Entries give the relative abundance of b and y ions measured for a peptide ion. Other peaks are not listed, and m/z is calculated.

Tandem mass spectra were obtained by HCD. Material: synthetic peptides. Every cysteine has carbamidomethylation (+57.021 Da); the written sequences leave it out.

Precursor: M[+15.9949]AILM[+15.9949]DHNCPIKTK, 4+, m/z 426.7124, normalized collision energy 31
147.113 66 y1
219.080 21 b2
248.160 100 y2
293.700 8 y5^2
332.164 18 b3
333.180 24 y8^3
371.522 8 y9^3
373.715 8 y6^2
376.255 96 y3
420.534 20 y10^3
430.737 15 y7^2
458.229 41 y11^3
489.340 20 y4
495.923 6 y12^3
499.266 59 y8^2
556.779 48 y9^2
586.392 70 y5
630.297 57 y10^2
686.839 81 y11^2
746.423 8 y6
860.466 21 y7

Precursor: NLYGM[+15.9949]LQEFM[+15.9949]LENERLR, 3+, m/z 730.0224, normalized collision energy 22
228.134 42 b2
391.198 20 b3
448.219 2 b4
595.254 2 b5
612.314 2 y9^2
676.835 3 y10^2
708.339 1 b6
740.864 9 y11^2
797.406 9 y12^2
870.924 6 y13^2
899.435 60 y14^2
980.966 100 y15^2

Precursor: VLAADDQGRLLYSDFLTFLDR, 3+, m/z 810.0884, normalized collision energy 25
175.119 20 y1
213.160 25 b2
284.197 10 b3
520.280 5 b10^2
550.298 5 y4
651.346 15 y5
764.430 10 y6
858.459 5 y14^2
911.499 10 y7
922.489 10 y15^2
980.002 20 y16^2
1037.516 15 y17^2
1073.034 25 y18^2
1108.553 100 y19^2
1113.557 10 y9
1152.637 5 b11
1165.095 5 y20^2
1276.621 5 y10

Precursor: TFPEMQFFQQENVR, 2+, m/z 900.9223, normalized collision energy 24
175.119 2 y1
249.123 2 b2
388.230 2 y3
517.273 2 y4
645.331 4 y5
663.817 2 y10^2
734.318 1 b6
773.390 5 y6
776.864 100 y12^2
850.398 3 y13^2
881.386 1 b7
920.458 9 y7
1067.527 10 y8
1195.585 7 y9
1326.626 6 y10
1455.669 2 y11
1552.721 9 y12

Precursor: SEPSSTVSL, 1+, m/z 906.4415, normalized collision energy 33
217.082 42 b2
219.134 21 y2
314.135 17 b3
318.202 7 y3
401.167 32 b4
488.199 12 b5
589.246 21 b6
688.315 14 b7
690.367 100 y7